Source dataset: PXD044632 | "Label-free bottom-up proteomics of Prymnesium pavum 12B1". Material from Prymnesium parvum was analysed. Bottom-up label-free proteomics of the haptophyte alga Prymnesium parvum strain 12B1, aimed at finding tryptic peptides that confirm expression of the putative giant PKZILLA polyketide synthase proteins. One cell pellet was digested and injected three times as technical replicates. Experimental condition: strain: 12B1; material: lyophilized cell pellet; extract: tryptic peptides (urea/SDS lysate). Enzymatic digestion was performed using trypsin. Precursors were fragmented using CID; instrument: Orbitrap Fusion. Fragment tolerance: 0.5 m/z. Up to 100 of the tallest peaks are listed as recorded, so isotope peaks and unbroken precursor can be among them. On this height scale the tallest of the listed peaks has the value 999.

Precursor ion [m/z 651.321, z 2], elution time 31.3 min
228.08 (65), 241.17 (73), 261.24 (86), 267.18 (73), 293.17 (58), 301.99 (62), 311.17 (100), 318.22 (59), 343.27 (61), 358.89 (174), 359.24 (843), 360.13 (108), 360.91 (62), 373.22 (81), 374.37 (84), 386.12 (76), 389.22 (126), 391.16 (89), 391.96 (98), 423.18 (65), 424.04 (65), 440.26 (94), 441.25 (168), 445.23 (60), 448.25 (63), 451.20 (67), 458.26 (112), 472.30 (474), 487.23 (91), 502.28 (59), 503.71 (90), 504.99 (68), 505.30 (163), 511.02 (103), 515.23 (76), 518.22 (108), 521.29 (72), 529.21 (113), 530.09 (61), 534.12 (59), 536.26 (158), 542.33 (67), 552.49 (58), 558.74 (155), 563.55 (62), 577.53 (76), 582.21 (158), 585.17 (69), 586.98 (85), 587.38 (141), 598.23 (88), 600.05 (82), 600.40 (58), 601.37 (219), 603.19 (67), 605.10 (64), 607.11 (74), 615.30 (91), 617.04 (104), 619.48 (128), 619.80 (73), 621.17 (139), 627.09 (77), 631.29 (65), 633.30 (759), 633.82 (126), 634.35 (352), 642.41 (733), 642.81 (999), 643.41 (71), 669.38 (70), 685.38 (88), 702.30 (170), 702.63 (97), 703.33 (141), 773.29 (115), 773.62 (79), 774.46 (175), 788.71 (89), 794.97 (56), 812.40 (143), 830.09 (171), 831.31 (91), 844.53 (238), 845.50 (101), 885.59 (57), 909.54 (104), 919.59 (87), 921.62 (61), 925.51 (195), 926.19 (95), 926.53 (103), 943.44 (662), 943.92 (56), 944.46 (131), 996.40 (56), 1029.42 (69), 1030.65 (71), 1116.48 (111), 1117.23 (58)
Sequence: GQSGQAATELPSR, probability 99%
Mods: none
Molecular formula: C52H88N18O21
Intensity explained: 39%
Bond coverage: 8 of 12
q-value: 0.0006
From protein: Uncharacterized protein (AB1Y20_016577, A0AB34ICU4)
Protein's organism: Prymnesium parvum
Precursor neutral mass: 1300.627 Da
Order not shown by the fragments: G1-Q2, G4-Q5, P11-R13
Peaks accounted for:
ion	m/z
y(3)	359.24
y(3) iso1	360.13
b(5)-H2O	440.26
b(5)-NH3	441.25
b(5)	458.26
y(4)	472.30
b(6)	529.21
y(11)++	558.74
b(7)-H2O	582.21
b(7)	600.40
y(5)	601.37
precursor-H2O++	642.81
y(6)-NH3	685.38
y(6)	702.30
y(7)	773.29
b(9)-H2O	812.40
y(8)	844.53
y(8) iso1	845.50
b(10)-H2O	925.51
b(10)	943.44
y(10)	1029.42
y(11)	1116.48